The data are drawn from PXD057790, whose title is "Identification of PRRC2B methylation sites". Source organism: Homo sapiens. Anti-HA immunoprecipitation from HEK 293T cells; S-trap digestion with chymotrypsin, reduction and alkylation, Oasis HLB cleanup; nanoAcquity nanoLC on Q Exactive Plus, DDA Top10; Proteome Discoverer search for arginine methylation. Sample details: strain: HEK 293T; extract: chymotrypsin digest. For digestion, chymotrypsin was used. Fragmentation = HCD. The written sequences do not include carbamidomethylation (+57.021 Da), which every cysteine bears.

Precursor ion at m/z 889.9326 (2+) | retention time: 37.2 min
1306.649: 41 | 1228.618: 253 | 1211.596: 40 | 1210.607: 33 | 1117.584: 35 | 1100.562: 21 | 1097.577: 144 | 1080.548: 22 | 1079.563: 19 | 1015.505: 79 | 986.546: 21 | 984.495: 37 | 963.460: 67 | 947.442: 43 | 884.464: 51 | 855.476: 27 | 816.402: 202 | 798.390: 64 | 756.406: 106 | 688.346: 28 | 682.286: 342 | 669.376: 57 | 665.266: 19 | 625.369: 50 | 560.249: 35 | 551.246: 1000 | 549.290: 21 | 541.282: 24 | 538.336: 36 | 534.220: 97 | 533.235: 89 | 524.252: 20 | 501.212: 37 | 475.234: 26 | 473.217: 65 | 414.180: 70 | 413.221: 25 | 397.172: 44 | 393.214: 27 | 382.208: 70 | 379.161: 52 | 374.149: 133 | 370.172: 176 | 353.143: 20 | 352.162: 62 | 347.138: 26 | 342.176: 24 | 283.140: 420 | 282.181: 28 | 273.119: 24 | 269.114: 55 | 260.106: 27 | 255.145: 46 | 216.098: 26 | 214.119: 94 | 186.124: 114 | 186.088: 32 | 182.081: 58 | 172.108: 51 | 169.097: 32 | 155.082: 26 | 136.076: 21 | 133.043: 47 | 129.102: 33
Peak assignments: y1 +Y 182.08, y2 +S 269.11, y3 +Q 397.17, y5 +PG 551.25, y6 +M 682.29, y9 +PAI 963.46, y12 +SKQ 1306.65, b2 +NV 214.12, b3 +C 374.15, b4 +V 473.22, b5 +S 560.25, b6 +K 688.35, b7 +Q 816.40, b9 +PA 984.50, b10 +I 1097.58, b10²⁺ 549.29, b11 +M 1228.62, y3-H2O 379.16, y5-H2O 533.24, y5-NH3 534.22, y6-NH3 665.27, b7-H2O 798.39, b10-H2O 1079.56, b10-NH3 1080.55, b11-H2O 1210.61, b11-NH3 1211.60, a2 186.12, internal PG 155.08, internal PA 169.10, internal GQ 186.09, internal QS 216.10, internal VC 260.11, internal GQS 273.12, internal PAI 282.18, internal PGQ 283.14, internal CVS 347.14, internal PGQS 370.17, internal PAIM 413.22, internal MPGQ 414.18, internal CVSK 475.23, immonium C(cam) 133.04, immonium Y 136.08
Peptide matches:
#1 NVCVSKQPAIMPGQSY - 99%
Modified residues: only the fixed ones; Chemical formula: C76H123N21O24S2; Monoisotopic mass: 1777.8491 Da; Precursor error: +0.9 ppm; Intensity explained: 82%; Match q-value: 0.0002; Species: Homo sapiens